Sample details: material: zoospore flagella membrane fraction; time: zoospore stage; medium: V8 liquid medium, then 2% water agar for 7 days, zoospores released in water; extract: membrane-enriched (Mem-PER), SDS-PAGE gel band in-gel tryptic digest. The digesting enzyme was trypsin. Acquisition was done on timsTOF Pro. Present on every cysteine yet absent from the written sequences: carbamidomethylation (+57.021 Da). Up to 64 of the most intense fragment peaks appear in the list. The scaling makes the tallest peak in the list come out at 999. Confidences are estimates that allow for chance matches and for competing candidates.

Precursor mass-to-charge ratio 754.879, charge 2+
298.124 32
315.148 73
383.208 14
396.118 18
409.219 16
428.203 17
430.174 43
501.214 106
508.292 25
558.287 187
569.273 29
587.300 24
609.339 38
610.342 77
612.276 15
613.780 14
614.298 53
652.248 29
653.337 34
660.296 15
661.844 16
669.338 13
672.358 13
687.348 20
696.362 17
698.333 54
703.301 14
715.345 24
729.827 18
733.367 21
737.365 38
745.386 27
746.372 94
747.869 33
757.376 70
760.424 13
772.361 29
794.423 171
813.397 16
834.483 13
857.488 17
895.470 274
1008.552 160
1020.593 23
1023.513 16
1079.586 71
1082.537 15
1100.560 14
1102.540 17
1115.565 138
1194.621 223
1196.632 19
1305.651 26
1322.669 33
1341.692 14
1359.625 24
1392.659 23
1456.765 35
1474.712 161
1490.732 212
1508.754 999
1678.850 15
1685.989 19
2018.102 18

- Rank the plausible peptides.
  WQDALTGQTVYAR
Confidence: 99%

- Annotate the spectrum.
  1508.754 prec, 895.470 y(8), 1194.621 y(11), 794.423 y(7), 1008.552 y(9), 501.214 b(4), 746.372 prec-NH3++, 315.148 b(2), 1079.586 y(10), 614.298 b(5), 430.174 b(3), 609.339 y(5), 653.337 y(12)-NH3++, 1322.669 y(12), 298.124 b(2)-NH3, 772.361 b(7), 1305.651 y(12)-NH3, 508.292 y(4), 715.345 b(6), 687.348 a(6), 409.219 y(3), 661.844 y(12)++, 1082.537 b(10)-H2O

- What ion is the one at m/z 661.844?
  That's y(12)++ at m/z 661.844, in other words the last 12 residues (QDALTGQTVYAR), charge 2+.

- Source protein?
  BRO1 domain-containing protein (L915_04772, W2HB07), residues 189 to 201; the same sequence is also encoded elsewhere (other genes: 4).

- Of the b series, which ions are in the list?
  b2, b3, b4, b5, b6 and b7.

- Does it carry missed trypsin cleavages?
  None were missed.